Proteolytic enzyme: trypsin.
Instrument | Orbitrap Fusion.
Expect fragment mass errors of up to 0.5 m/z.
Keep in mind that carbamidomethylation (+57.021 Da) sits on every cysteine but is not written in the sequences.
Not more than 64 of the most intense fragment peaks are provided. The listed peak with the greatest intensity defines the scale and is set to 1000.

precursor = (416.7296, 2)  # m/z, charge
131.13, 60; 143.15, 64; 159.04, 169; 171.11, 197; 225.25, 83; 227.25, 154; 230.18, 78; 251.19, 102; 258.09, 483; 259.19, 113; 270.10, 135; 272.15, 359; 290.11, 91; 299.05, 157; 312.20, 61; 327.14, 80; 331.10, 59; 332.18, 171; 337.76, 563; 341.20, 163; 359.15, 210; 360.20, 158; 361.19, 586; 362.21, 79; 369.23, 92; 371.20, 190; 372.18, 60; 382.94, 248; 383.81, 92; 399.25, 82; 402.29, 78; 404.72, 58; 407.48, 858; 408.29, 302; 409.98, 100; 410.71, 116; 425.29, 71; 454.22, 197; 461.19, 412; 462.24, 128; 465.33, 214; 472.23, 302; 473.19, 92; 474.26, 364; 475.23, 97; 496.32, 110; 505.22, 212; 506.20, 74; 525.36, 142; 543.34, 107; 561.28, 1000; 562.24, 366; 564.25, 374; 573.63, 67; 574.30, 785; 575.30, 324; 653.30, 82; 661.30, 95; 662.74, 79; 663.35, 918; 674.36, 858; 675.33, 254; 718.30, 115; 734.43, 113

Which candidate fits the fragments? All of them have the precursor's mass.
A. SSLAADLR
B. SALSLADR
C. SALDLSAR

Answer: B

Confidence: near certain, 99%
Ions assigned: a2 (131.13) | b2 (159.04) | b3 (272.15) | y2 (290.11) | a4 (331.10) | y6++ (337.76) | b4-H2O (341.20) | b4 (359.15) | y3 (361.19) | y3 13C (362.21) | parent-H2O++ (407.48) | b5-H2O (454.22) | b5 (472.23) | b5 13C (473.19) | y4 (474.26) | y4 13C (475.23) | b6-H2O (525.36) | b6 (543.34) | y5 (561.28) | y5 13C (562.24) | y6 (674.36) | y6 13C (675.33)